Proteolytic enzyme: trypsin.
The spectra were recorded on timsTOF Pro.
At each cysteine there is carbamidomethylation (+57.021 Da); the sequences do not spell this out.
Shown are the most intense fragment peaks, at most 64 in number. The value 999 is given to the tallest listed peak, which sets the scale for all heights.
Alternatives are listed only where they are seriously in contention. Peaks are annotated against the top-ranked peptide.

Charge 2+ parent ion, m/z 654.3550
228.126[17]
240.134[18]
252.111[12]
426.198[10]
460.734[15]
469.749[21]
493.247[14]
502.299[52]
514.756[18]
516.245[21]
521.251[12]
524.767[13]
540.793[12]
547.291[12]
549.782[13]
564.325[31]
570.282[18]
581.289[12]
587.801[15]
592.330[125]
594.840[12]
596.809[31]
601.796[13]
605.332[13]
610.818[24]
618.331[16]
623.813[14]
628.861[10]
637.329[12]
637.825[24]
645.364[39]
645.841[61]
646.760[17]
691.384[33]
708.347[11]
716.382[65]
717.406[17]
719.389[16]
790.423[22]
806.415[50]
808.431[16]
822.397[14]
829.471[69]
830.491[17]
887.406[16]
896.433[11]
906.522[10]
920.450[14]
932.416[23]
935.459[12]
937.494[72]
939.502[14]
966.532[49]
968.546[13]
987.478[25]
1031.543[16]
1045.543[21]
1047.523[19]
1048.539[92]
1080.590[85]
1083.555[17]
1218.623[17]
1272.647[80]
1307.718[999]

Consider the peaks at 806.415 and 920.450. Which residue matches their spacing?
They sit 114.035 apart, and that matches asparagine (N) (residue mass 114.043).

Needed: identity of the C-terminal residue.
K, that is, lysine.

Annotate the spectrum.
502.299 is y4; 716.382 is y6; 829.471 is y7; 966.532 is y8; 1080.590 is y9; 540.793 is y9(2+); 592.330 is b5; 691.384 is b6; 806.415 is b7; 920.450 is b8; 460.734 is b8(2+); 524.767 is b9(2+); 516.245 is b9-NH3(2+); 564.325 is a5; 645.364 is p-H2O(2+); 645.841 is p-NH3(2+)

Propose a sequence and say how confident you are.
VQNHIVDNQIK (0.99)

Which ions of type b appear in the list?
b5, b6, b7, b8 and b9.

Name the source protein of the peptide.
DUF6850 domain-containing protein (Fjoh_0765, A5FLX4), residues 40 to 50.

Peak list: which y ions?
y4, y6, y7, y8 and y9.

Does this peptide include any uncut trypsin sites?
It has none.